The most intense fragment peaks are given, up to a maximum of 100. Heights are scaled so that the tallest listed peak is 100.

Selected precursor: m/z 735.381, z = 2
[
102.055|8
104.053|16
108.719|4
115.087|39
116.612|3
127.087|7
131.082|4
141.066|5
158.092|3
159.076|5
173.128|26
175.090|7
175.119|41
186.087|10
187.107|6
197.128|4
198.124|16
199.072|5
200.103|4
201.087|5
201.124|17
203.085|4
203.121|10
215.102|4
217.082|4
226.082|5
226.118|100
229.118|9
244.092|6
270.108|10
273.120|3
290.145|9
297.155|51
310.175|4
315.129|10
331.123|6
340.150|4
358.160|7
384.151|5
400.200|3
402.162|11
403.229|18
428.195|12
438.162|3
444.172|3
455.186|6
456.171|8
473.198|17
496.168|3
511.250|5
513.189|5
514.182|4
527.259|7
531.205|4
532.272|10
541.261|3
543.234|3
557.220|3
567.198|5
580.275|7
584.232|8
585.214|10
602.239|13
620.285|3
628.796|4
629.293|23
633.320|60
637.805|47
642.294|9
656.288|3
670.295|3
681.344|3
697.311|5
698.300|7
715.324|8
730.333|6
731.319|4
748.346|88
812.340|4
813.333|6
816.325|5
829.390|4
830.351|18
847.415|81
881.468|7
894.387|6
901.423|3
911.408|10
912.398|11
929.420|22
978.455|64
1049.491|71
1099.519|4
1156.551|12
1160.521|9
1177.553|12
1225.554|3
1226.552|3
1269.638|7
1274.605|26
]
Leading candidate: SILGSMTVEEIYK - 90%
Modifications: none
Chemical formula: C65H108N14O22S
Explained intensity: 8%
Source protein: Flotillin-like protein FloT (floT, O32076)
Protein's organism: Bacillus subtilis
Precursor neutral mass: 1468.747 Da
Interpreted peaks: 102.055 = immonium E | 104.053 = immonium M | 173.128 = a2 | 201.124 = b2 | 310.175 = y2 | 541.261 = y9-H2O(2+) | 681.344 = y5 | 881.468 = y7 | 1099.519 = y9 | 1156.551 = y10 | 1269.638 = y11
Apparently also in the isolation window: ASENAEIDVPQAMVDTELDR, 3+, precursor 735.01. Ions: 159.076 = b2 | 175.119 = y1 | 290.145 = y2 | 402.162 = b4 | 403.229 = y3 | 473.198 = b5 | 532.272 = y4 | 602.239 = b6 | 633.320 = y5 | 715.324 = b7 | 748.346 = y6 | 830.351 = b8 | 847.415 = y7 | 929.420 = b9 | 978.455 = y8 | 1049.491 = y9 | 1177.553 = y10 | 1274.605 = y11

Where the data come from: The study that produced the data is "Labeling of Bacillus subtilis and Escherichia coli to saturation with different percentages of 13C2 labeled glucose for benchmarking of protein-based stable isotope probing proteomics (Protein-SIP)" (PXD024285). Species in the dataset: Escherichia coli and Bacillus subtilis subsp. subtilis 6051-HGW. Sample conditions: strain: ATCC 6051; material: cells; medium: Bacillus minimal medium with glucose; treatment: glucose-2-13C labeling; dose: 0% 13C2 glucose (natural abundance). enzyme=trypsin. The spectra come from Q Exactive Plus, and fragmentation was by HCD.